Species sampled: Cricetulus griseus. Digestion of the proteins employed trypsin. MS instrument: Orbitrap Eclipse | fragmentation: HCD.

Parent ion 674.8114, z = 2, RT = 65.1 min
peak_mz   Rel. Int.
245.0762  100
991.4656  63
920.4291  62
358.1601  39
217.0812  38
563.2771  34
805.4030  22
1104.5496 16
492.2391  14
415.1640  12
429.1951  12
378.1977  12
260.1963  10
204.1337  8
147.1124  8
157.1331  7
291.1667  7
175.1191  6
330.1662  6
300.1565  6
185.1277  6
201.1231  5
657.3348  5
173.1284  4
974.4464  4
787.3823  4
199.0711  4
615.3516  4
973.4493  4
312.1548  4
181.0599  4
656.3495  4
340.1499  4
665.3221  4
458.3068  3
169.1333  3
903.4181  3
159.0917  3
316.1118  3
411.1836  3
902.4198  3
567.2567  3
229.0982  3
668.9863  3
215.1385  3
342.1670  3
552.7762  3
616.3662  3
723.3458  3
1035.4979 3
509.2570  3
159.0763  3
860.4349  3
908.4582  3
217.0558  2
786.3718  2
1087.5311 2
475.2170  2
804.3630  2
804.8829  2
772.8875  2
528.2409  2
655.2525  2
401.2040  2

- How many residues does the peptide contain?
  Number of residues: 13.

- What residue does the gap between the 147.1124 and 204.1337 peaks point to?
  The observed gap, 57.0213, agrees with the residue mass of glycine (G), 57.0215.

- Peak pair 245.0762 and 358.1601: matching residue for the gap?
  The match is leucine or isoleucine (L/I): gap 113.0839, residue mass 113.0841.

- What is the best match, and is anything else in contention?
  DELADEIANSSGK
Estimated probability: 0.99

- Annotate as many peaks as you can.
  147.1124 → y(1)
157.1331 → int(LA-28)
185.1277 → int(LA)
204.1337 → y(2)
217.0812 → a(2)
245.0762 → b(2)
291.1667 → y(3)
300.1565 → int(LAD)
316.1118 → int(ADE)
330.1662 → a(3)
340.1499 → b(3)-18
358.1601 → b(3)
378.1977 → y(4)
401.2040 → a(4)
411.1836 → b(4)-18
429.1951 → b(4)
475.2170 → y(5)-17
492.2391 → y(5)
552.7762 → y(11)^2
563.2771 → y(6)
655.2525 → b(6)-18
805.4030 → y(8)
902.4198 → y(9)-18
903.4181 → y(9)-18+i
920.4291 → y(9)
973.4493 → y(10)-18
974.4464 → y(10)-17
991.4656 → y(10)
1087.5311 → y(11)-17
1104.5496 → y(11)

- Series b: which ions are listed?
  b2, b3 and b4.